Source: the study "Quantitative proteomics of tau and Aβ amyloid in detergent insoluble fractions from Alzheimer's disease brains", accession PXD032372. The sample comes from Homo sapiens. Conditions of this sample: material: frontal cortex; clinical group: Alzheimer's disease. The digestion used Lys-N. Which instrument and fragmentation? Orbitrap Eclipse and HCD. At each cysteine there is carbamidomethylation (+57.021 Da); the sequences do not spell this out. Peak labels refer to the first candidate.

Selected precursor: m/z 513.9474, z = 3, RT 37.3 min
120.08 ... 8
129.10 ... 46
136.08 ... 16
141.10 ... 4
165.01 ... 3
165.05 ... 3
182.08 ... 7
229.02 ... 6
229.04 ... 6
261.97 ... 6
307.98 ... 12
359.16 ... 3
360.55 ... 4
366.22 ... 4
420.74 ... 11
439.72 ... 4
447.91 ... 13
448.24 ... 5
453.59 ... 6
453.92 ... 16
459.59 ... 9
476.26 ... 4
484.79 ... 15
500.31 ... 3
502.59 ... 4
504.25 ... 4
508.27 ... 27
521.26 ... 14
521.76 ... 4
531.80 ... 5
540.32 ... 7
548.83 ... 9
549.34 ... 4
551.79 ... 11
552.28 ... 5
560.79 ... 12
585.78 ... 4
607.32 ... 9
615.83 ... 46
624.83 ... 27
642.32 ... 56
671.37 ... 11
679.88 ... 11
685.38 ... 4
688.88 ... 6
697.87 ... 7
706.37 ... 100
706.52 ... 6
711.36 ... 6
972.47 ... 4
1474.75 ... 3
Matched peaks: 182.08 y1+; 521.26 y8++; 585.78 y9++; 642.32 y10++; 706.37 y11++; 129.10 b2++; 548.83 b9++; 679.88 b11++; 540.32 b9-NH3++; 671.37 b11-NH3++; 508.27 precursor-NH3+++; 120.08 Imm-F; 136.08 Imm-Y
Best hit: KKLEGRRLDFDY (near certain, 99%)
Mods: none | Calculated mass: 1538.8205 Da | Mass error: -0.1 ppm | Explained intensity: 51% | Cleavages seen: 6 of 11 | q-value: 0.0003